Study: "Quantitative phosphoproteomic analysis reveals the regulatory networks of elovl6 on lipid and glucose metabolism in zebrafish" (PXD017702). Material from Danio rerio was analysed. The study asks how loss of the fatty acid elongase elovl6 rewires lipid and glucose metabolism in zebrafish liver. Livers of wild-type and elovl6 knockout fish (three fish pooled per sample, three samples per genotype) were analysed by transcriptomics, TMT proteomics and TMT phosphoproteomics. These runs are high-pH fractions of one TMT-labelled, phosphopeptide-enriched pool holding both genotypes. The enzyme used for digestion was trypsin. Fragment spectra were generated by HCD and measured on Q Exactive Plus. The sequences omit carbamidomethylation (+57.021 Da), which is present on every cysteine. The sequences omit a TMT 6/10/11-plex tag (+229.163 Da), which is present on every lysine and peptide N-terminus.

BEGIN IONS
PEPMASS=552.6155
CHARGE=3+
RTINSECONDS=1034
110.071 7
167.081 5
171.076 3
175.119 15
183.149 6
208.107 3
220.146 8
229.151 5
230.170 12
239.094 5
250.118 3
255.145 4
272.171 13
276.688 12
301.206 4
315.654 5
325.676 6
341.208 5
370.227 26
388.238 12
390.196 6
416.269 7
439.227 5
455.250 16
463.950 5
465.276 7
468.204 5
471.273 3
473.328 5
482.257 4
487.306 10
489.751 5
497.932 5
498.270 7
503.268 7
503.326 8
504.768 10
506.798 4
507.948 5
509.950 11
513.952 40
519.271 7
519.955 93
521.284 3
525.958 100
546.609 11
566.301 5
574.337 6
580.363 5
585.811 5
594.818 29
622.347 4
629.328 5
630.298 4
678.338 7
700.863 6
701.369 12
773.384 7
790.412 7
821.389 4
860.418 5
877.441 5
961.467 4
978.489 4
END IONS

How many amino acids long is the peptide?
It has 13 residues.

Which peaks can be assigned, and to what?
y1 175.119; y2 272.171; y7 790.412; y8 877.441; y8++ 439.227; y9 978.489; y9++ 489.751; y11++ 594.818; b1 301.206; b2 468.204; b4 678.338; y2-NH3 255.145; y7-NH3 773.384; y8-NH3 860.418; y9-NH3 961.467; y11-H2O++ 585.811; y12-H3PO4++ 629.328; b2-H3PO4 370.227; b4-H3PO4 580.363; precursor-H3PO4+++ 519.955; precursor-H2O+++ 546.609; intact tag 230.170

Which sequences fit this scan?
{"AS(+79.97)PITSSSTSRPR": 0.99}

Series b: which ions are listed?
b1, b2 and b4.

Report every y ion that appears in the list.
y1, y2, y7, y8, y9 and y11.